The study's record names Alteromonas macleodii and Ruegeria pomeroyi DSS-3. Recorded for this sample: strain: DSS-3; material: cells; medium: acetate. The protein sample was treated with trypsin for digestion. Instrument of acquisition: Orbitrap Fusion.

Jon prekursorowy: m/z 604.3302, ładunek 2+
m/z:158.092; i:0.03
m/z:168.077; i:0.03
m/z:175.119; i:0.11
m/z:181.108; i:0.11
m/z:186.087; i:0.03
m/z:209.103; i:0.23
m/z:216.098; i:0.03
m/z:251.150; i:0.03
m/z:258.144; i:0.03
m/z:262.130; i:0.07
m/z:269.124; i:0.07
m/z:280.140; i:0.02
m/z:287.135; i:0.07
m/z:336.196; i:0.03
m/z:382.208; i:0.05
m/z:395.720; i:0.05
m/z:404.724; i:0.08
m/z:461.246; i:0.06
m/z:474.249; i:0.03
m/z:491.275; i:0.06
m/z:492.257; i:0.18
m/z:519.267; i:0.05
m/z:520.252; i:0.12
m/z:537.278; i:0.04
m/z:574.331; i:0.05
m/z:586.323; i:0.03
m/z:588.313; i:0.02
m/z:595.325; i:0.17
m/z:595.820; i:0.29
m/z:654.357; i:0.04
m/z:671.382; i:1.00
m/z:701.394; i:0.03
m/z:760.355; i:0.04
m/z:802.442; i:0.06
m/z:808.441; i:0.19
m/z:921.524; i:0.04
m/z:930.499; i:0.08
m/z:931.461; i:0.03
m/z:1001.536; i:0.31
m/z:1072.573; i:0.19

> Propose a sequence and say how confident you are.
QGTLHPISQAR
Posterior probability: 0.99
Other contenders: n/a

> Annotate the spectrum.
y1 +R at 175.119, y4 +SQA at 461.246, y5 +I at 574.331, y6 +P at 671.382, y6++ at 336.196, y7 +H at 808.441, y7++ at 404.724, y8 +L at 921.524, b2 +QG at 186.087, b3 +T at 287.135, b5 +LH at 537.278, y6-NH3 at 654.357, y7-H2O++ at 395.720, b2-H2O at 168.077, b3-H2O at 269.124, b4-H2O at 382.208, b5-H2O at 519.267, b5-NH3 at 520.252, a2 at 158.092, precursor-H2O++ at 595.325, precursor-NH3++ at 595.820, internal SQ at 216.098, internal LH at 251.150
Likely interfering peptide: HAAQTLQVGER, 2+, precursor 605.32. Ions: b2 at 209.103, b3 at 280.140, y5 at 588.313, y6 at 701.394, y7 at 802.442, y8 at 930.499, y9 at 1001.536, y10 at 1072.573